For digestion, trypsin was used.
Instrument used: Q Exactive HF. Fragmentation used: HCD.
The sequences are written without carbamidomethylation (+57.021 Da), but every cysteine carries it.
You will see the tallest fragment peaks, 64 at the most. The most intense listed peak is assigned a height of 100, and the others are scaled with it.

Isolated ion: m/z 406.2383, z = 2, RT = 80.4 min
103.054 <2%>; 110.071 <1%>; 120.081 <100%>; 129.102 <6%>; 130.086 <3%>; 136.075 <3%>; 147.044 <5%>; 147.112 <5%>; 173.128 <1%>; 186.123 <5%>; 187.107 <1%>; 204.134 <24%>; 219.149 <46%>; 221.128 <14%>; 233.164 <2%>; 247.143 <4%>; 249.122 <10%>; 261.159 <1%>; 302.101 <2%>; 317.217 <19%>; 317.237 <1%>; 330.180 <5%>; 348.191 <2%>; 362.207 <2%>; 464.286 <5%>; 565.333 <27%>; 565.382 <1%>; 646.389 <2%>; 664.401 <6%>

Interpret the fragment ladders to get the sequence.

Charge 2+ and m/z 406.2383 put the neutral mass of the precursor at 810.462 Da.

The y ions, taken from the C-terminus, build up from water plus a proton (19.018):
y1 147.112: +128.094 = K
y2 204.134: +57.022 = G
y3 317.217: +113.083 = L/I
y4 464.286: +147.069 = F
y5 565.333: +101.047 = T
y6 664.401: +99.068 = V
From the last y ion to the intact peptide (MH+): 147.07 = F

b ladder, read from the N-terminal end, beginning with a proton (1.007):
b2 247.143: +246.136 = tentatively F + V, order unknown
b3 348.191: +101.048 = T

The peptide assignment is FVTFLGK, for which the calculated mass is 810.464 Da. Telling L from I takes more than these masses.

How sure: very high
Peak assignments: imm F = 120.081; y1-H2O = 129.102; y1-NH3 = 130.086; y1 = 147.112; y2-H2O = 186.123; y2-NH3 = 187.107; y2 = 204.134; a2 = 219.149; internal TF-CO = 221.128; internal FL-CO = 233.164; b2 = 247.143; internal TF = 249.122; internal FL = 261.159; y3 = 317.217; b3-H2O = 330.180; b3 = 348.191; internal TFL = 362.207; y4 = 464.286; y5 = 565.333; y6-H2O = 646.389; y6 = 664.401